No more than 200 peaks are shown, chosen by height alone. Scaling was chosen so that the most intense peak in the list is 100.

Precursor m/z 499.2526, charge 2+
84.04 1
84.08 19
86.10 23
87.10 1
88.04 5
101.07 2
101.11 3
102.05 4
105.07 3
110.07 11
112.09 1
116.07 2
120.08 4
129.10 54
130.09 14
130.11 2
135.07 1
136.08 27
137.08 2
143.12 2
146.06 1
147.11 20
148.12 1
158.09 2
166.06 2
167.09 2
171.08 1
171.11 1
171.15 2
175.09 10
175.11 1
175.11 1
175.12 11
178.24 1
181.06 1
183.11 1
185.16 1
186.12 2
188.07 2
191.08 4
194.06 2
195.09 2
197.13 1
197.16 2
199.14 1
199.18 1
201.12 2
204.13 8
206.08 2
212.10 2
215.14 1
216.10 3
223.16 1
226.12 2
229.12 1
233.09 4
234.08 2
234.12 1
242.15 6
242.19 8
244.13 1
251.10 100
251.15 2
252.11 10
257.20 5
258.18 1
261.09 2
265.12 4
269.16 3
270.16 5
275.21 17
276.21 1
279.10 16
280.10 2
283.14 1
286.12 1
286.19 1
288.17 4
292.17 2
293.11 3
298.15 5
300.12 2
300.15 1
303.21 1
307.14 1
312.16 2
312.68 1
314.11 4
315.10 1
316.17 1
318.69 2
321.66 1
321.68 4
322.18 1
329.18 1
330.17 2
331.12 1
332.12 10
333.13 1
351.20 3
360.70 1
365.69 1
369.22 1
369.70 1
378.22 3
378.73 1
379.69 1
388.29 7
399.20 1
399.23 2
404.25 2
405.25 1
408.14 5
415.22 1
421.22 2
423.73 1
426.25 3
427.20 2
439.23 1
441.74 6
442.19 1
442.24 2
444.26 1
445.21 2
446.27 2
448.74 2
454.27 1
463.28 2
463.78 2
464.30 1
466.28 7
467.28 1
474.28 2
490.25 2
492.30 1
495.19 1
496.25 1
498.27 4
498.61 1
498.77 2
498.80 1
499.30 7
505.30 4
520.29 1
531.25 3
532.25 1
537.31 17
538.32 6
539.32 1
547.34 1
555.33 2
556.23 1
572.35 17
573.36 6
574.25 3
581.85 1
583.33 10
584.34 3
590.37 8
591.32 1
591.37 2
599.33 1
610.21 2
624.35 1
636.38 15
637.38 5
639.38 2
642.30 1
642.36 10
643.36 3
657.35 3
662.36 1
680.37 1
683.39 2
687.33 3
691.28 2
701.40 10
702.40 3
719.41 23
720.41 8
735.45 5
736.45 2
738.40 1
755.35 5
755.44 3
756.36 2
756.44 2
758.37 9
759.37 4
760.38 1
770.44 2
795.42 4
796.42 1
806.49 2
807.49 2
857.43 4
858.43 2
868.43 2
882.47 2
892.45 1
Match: DYEW(+15.99)IKK
P(correct): 0.90
Explained intensity: 55%
Backbone bonds with an ion: 6 of 6
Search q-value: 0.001
From protein: Aminomethyltransferase (gcvT, A0A246ET92)
Residues: 121-127
Neutral mass: 996.491 Da
Peak labels: 84.04 immonium E-18; 84.08 immonium K-17; 86.10 immonium L/I; 87.10 immonium L/I iso1; 88.04 a1; 101.11 immonium K; 102.05 immonium E; 129.10 y1-18; 130.09 y1-17; 130.11 y1-18 iso1; 136.08 immonium Y; 137.08 immonium Y iso1; 147.11 y1; 148.12 y1 iso1; 242.19 int. IK; 251.10 a2; 252.11 a2 iso1; 257.20 y2-18; 258.18 y2-17; 261.09 b2-18; 265.12 int. YE-28; 275.21 y2; 276.21 y2 iso1; 279.10 b2; 280.10 b2 iso1; 288.17 int. W(+15.99)I-28; 293.11 int. YE; 314.11 int. EW(+15.99)-18; 316.17 int. W(+15.99)I; 332.12 int. EW(+15.99); 333.13 int. EW(+15.99) iso1; 351.20 y5-18(2+); 388.29 y3; 408.14 b3; 427.20 int. EW(+15.99)I-18; 441.74 y6(2+); 442.24 y6(2+) iso1; 444.26 int. W(+15.99)IK; 445.21 int. EW(+15.99)I; 495.19 int. YEW(+15.99); 572.35 y4-18; 573.36 y4-18 iso1; 590.37 y4; 591.37 y4 iso1; 610.21 b4; 701.40 y5-18; 702.40 y5-18 iso1; 719.41 y5; 720.41 y5 iso1; 882.47 y6

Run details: The specimen is from Prevotella intermedia ATCC 25611 = DSM 20706. Recorded for this sample: strain: ATCC 25611; medium: brain-heart infusion and tryptic soy broth with hemin, vitamin K and cysteine; time: 24 h growth. The enzyme used for digestion was trypsin. Instrument of acquisition: Orbitrap Fusion Lumos.